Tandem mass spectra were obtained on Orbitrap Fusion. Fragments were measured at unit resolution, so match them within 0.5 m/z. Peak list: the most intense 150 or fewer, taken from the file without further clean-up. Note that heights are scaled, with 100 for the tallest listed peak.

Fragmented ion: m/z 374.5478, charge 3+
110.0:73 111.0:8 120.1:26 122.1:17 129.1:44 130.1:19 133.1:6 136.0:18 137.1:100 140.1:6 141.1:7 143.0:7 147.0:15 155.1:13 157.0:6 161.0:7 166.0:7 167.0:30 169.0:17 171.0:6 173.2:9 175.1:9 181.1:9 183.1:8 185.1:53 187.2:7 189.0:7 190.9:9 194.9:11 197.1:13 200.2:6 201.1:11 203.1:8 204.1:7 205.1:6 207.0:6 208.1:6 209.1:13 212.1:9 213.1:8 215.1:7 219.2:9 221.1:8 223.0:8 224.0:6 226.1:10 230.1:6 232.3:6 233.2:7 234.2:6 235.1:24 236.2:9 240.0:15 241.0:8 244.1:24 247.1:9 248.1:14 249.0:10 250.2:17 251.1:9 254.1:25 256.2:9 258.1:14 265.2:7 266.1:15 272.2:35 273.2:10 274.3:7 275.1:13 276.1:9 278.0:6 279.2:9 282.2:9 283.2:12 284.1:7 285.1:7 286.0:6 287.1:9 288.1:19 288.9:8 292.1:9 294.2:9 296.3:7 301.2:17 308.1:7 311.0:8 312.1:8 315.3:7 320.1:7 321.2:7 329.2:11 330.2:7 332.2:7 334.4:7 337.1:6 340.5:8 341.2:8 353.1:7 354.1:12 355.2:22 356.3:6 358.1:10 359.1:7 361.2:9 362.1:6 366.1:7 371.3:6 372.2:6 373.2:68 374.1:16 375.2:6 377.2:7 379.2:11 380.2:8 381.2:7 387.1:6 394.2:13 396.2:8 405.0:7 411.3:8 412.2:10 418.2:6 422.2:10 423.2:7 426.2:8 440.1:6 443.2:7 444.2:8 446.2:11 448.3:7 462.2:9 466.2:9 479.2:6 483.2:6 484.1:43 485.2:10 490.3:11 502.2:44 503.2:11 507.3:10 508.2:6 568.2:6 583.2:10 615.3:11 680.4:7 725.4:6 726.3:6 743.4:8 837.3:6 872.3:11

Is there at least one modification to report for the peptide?
Yes. Modification entry: a heavy SILAC label on K2 and a heavy SILAC label on R9.

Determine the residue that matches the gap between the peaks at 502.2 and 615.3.
The difference is 113.1, which corresponds to leucine or isoleucine (L/I), residue mass 113.1.

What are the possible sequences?
#1 LK[Label:13C(6)15N(2)]EQLETSR[Label:13C(6)15N(4)] [firm]

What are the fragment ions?
137.1 -> y2²⁺ | 185.1 -> y1 | 502.2 -> y4 | 272.2 -> y2 | 355.2 -> y3-H2O | 250.2 -> b2 | 872.3 -> y7 | 615.3 -> y5 | 379.2 -> b3 | 503.2 -> y4 iso1 | 507.3 -> b4 | 361.2 -> b3-H2O | 743.4 -> y6

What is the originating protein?
Afadin- and alpha-actinin-binding protein (SSX2IP, Q9Y2D8), residues 141 to 149.

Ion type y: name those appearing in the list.
y1, y2, y4, y5, y6 and y7.

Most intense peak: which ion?
For m/z 137.1, the assignment is y2²⁺: the last 2 residues (SR), charge 2+.

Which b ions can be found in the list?
b2, b3 and b4.